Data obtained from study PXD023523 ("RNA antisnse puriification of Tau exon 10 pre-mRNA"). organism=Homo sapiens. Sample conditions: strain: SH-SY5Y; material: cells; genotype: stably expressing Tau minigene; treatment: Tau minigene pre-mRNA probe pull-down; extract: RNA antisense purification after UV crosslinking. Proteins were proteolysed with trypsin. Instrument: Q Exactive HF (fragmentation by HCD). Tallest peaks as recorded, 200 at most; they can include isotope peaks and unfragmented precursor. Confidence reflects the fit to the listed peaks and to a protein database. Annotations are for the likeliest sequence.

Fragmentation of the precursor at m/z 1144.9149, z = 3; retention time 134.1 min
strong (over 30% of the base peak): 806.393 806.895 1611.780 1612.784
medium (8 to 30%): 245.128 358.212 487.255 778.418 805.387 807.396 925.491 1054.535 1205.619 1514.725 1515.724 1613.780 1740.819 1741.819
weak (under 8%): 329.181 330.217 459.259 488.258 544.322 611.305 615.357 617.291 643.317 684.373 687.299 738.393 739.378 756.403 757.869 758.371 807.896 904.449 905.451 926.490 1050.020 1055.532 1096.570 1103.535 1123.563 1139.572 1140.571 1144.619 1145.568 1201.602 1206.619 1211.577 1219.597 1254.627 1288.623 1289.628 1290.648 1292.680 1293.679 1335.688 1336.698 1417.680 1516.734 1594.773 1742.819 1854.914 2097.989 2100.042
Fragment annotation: 544.322 -> y4, 615.357 -> y5 +A, 778.418 -> y6 +Y, 925.491 -> y7 +F, 1054.535 -> y8 +E, 1201.602 -> y9 +F, 1288.623 -> y10 +S, 1417.680 -> y11 +E, 1514.725 -> y12 +P, 757.869 -> y12^2, 1611.780 -> y13 +P, 806.393 -> y13^2, 1740.819 -> y14 +E, 2097.989 -> y17 +PFI, 1139.572 -> b10, 1335.688 -> b12 +PV, 1254.627 -> b22^2, 1594.773 -> y13-NH3, 1219.597 -> b11-NH3, 245.128 -> internal PF, 358.212 -> internal PFI, 487.255 -> internal PFIE, 687.299 -> internal PPESFE, 488.258 -> internal PFIE+i, 758.371 -> y12^2+i, 806.895 -> y13^2+i, 807.396 -> y13^2+2i, 807.896 -> y13^2+3i, 926.490 -> y7+i, 1055.532 -> y8+i, 1140.571 -> b10+i, 1289.628 -> y10+i, 1336.698 -> b12+i, 1515.724 -> y12+i, 1516.734 -> y12+2i, 1612.784 -> y13+i, 1613.780 -> y13+2i, 1741.819 -> y14+i, 1742.819 -> y14+2i
Rank 1: YASLLK[Carbamyl]YAGEPVPFIEPPESFEFYAQQLR (long shot, 25%) / [Carbamyl]-YASLLKYAGEPVPFIEPPESFEFYAQQLR (long shot, 15%)
Too few site-determining ions to place the modification firmly.